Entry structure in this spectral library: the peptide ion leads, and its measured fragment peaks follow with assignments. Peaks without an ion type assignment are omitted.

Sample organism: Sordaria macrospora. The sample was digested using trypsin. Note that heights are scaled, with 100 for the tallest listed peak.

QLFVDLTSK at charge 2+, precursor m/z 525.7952
> 74.060 <4> <immonium T>
> 84.045 <9> <immonium Q-NH3>
> 84.081 <11> <immonium K-NH3>
> 86.097 <22> <immonium L/I>
> 101.071 <8> <a1>
> 120.081 <100> <immonium F>
> 129.102 <15> <y1-H2O>
> 130.086 <9> <y1-NH3>
> 147.112 <18> <y1>
> 214.155 <44> <a2>
> 216.134 <8> <y2-H2O>
> 219.149 <27> <internal-FV-CO>
> 224.139 <31> <b2-H2O>
> 225.123 <8> <b2-NH3>
> 229.118 <3> <internal-DL>
> 234.145 <32> <y2>
> 242.149 <11> <b2>
> 247.144 <8> <internal-FV>
> 312.154 <3> <internal-DLT-H2O>
> 317.181 <4> <y3-H2O>
> 328.186 <2> <internal-VDL>
> 330.167 <5> <internal-DLT>
> 335.192 <29> <y3>
> 362.170 <14> <internal-FVD>
> 371.208 <10> <b3-H2O>
> 372.191 <13> <b3-NH3>
> 389.216 <6> <b3>
> 405.224 <3> <y7++>
> 429.234 <2> <internal-VDLT>
> 430.263 <5> <y4-H2O>
> 448.276 <30> <y4>
> 470.274 <6> <b4-H2O>
> 475.257 <4> <internal-LFVD>
> 516.789 <30> <precursor-H2O++>
> 545.297 <6> <y5-H2O>
> 563.303 <83> <y5>
> 585.304 <24> <b5-H2O>
> 662.372 <54> <y6>
> 698.383 <7> <b6-H2O>
> 799.429 <3> <b7-H2O>
> 809.440 <61> <y7>
Certainty: 99%

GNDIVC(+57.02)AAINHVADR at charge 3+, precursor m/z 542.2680
> 133.043 <8> <immonium C(cam)>
> 155.045 <17> <b2-NH3>
> 172.072 <36> <b2>
> 175.119 <30> <y1>
> 201.123 <21> <internal-DI-CO>
> 204.080 <12> <internal-C(+57.02)A-CO>
> 229.118 <15> <internal-DI>
> 230.077 <5> <internal-ND>
> 232.075 <14> <internal-C(+57.02)A>
> 232.112 <6> <internal-VC(+57.02)-CO>
> 260.106 <19> <internal-VC(+57.02)>
> 269.088 <12> <b3-H2O>
> 270.071 <20> <b3-NH3>
> 287.098 <73> <b3>
> 290.148 <4> <y2>
> 299.160 <4> <y5++>
> 303.111 <36> <internal-C(+57.02)AA>
> 328.187 <4> <internal-DIV>
> 331.143 <15> <internal-VC(+57.02)A>
> 361.183 <22> <y3>
> 372.188 <14> <a4>
> 383.155 <9> <b4-NH3>
> 400.180 <6> <b4>
> 402.181 <11> <internal-VC(+57.02)AA>
> 416.196 <6> <internal-C(+57.02)AAI>
> 448.240 <12> <y8++>
> 460.251 <22> <y4>
> 554.771 <4> <y10-H2O++>
> 555.261 <13> <y10-NH3++>
> 563.774 <51> <y10++>
> 597.310 <31> <y5>
> 613.309 <34> <y11++>
> 694.329 <8> <y6-NH3>
> 711.351 <89> <y6>
> 807.408 <4> <y7-NH3>
> 824.438 <52> <y7>
> 878.455 <5> <y8-NH3>
> 895.469 <65> <y8>
> 949.480 <5> <y9-NH3>
> 966.511 <100> <y9>
> 1126.543 <39> <y10>
> 1225.614 <5> <y11>
Certainty: 99%

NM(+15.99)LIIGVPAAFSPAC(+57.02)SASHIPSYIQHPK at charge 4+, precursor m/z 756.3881
> 226.155 <2> <y2-H2O>
> 240.134 <22> <internal-PAA>
> 244.165 <11> <y2>
> 262.086 <18> <b2>
> 284.198 <2> <internal-IIG>
> 375.168 <20> <b3>
> 381.225 <7> <y3>
> 387.202 <4> <internal-PAAF>
> 460.259 <4> <a4>
> 474.234 <7> <internal-PAAFS>
> 488.255 <15> <b4>
> 601.338 <4> <b5>
> 627.316 <5> <y17+++>
> 641.330 <5> <b6-NH3>
> 658.359 <12> <b6>
> 693.426 <5> <b7-CH4SO>
> 726.358 <12> <internal-PSYIQH>
> 740.406 <8> <b7-NH3>
> 854.478 <7> <b8>
> 872.459 <4> <y7>
> 925.507 <8> <b9>
> 969.510 <100> <y8>
> 996.552 <6> <b10>
> 1082.605 <7> <y9>
> 1133.552 <2> <y21++>
> 1219.643 <4> <y10>
> 1306.678 <6> <y11>
> 1792.876 <39> <y16>
> 1862.907 <4> <y17-NH3>
> 1879.917 <37> <y17>
> 2026.980 <24> <y18>
> 2098.002 <20> <y19>
Certainty: 99%

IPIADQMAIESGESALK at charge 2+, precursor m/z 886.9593
> 129.102 <31> <y1-H2O>
> 130.086 <8> <y1-NH3>
> 147.113 <19> <y1>
> 183.149 <77> <a2>
> 187.072 <4> <internal-AD>
> 211.144 <100> <b2>
> 244.093 <6> <internal-DQ>
> 260.196 <20> <y2>
> 282.181 <40> <internal-PIA>
> 315.131 <8> <internal-ADQ>
> 324.228 <17> <b3>
> 331.234 <8> <y3>
> 367.272 <9> <a4>
> 395.267 <13> <b4>
> 397.209 <42> <internal-PIAD>
> 418.266 <25> <y4>
> 446.171 <7> <internal-ADQM>
> 510.292 <23> <b5>
> 525.266 <15> <internal-PIADQ>
> 604.331 <14> <y6>
> 638.347 <11> <b6>
> 656.305 <16> <internal-PIADQM>
> 691.363 <41> <y7>
> 769.394 <11> <b7>
> 802.395 <11> <y8-H2O>
> 820.403 <56> <y8>
> 830.422 <4> <y16++>
> 840.435 <20> <b8>
> 933.488 <47> <y9>
> 953.504 <4> <b9>
> 1004.525 <77> <y10>
> 1082.555 <8> <b10>
> 1135.568 <38> <y11>
> 1246.603 <12> <y12-NH3>
> 1247.595 <17> <y12-NH3 isotope>
> 1263.625 <23> <y12>
> 1378.651 <36> <y13>
> 1379.654 <47> <y13 isotope>
> 1449.689 <45> <y14>
> 1450.692 <61> <y14 isotope>
Certainty: 99%